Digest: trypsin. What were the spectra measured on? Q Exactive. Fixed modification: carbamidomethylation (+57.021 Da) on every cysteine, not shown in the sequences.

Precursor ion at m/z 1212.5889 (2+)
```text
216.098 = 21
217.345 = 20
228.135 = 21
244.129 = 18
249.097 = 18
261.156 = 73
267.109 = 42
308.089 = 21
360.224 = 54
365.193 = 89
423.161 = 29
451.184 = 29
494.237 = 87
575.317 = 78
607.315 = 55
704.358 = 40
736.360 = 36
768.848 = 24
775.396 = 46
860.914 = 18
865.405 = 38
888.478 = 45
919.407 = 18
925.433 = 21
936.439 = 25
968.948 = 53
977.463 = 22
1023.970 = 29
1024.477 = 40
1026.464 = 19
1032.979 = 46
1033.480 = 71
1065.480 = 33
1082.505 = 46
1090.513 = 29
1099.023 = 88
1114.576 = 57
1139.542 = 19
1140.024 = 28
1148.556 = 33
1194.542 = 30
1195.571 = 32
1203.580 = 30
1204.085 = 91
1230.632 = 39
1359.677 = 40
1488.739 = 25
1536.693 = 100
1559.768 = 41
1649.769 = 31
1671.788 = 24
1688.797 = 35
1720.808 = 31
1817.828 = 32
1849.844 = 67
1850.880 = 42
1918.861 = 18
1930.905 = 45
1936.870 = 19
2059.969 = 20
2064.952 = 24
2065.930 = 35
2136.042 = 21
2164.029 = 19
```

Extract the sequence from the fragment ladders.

Precursor record: m/z 1212.5889 | charge 2+ | neutral mass 2423.163 Da.

y ions: C-terminus first, starting mass water plus a proton (19.018):
y2 261.156: +242.138 = possibly E + L/I, or K + N (order not shown)
y3 360.224: +99.068 = V
y5 575.317: +215.093 = possibly N + T, or Q + S (order not shown)
y6 704.358: +129.041 = E
y7 775.396: +71.038 = A
y8 888.478: +113.082 = L/I
y? 1230.632: +342.154 = a gap, left open
y? 1359.677: +129.045 = E
y? 1488.739: +129.062 = E
y? 1559.768: +71.029 = A
y? 1688.797: +129.029 = E
y? 1817.828: +129.031 = E
y? 1930.905: +113.077 = L/I
From the end of the y ladder to the whole peptide (MH+): 493.27 = a gap, left open

From a start of one proton (1.007), the b ions read from the N-terminal end:
b2 228.135: +227.128 = possibly A + R, or L/I + N, or Q + V (order not shown)
b3 365.193: +137.058 = H
b4 494.237: +129.044 = E
b5 607.315: +113.078 = L/I
b6 736.360: +129.045 = E
b7 865.405: +129.045 = E
b8 936.439: +71.034 = A
b9 1065.480: +129.041 = E
b10 1194.542: +129.062 = E
b? 1536.693: +342.151 = a gap, left open
b? 1649.769: +113.076 = L/I
b? 1720.808: +71.039 = A
b? 1849.844: +129.036 = E
b? 1936.870: +87.026 = S

From b 1936.870, y 360.224 and the neutral mass: 128.08 = Q

The steps fix [227.128 Da]HELEEAEE[342.151 Da]LAESQV[242.138 Da], where a mass stands for residues that they leave open. L is written for L/I.

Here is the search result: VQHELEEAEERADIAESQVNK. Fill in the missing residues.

VQ accounts for the 227.128 gap (calc. 227.127).
RAD accounts for the 342.151 gap (calc. 342.165).
NK accounts for the 242.138 gap (calc. 242.138).
Whole peptide: calculated 2423.156 Da, measured 2423.163.

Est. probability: 0.99
Ion assignments: 216.098: SQ internal | 228.135: b(2) | 244.129: y(2)-NH3 | 249.097: HE-H2O internal | 261.156: y(2) | 267.109: HE internal | 360.224: y(3) | 365.193: b(3) | 494.237: b(4) | 575.317: y(5) | 607.315: b(5) | 704.358: y(6) | 736.360: b(6) | 768.848: b(13)++ | 775.396: y(7) | 860.914: b(15)++ | 865.405: b(7) | 888.478: y(8) | 919.407: b(8)-NH3 | 925.433: b(16)++ | 936.439: b(8) | 968.948: b(17)++ | 1023.970: b(18)-H2O++ | 1024.477: b(18)-NH3++ | 1032.979: b(18)++ | 1033.480: b(18)++ 13C | 1065.480: b(9) | 1082.505: b(19)++ | 1090.513: y(19)-NH3++ | 1099.023: y(19)++ | 1139.542: b(20)++ | 1194.542: b(10) | 1203.580: parent-H2O++ | 1204.085: parent-NH3++ | 1230.632: y(11) | 1359.677: y(12) | 1488.739: y(13) | 1536.693: b(13) | 1559.768: y(14) | 1649.769: b(14) | 1671.788: y(15)-NH3 | 1688.797: y(15) | 1720.808: b(15) | 1817.828: y(16) | 1849.844: b(16) | 1918.861: b(17)-H2O | 1930.905: y(17) | 1936.870: b(17) | 2059.969: y(18) | 2064.952: b(18) | 2164.029: b(19)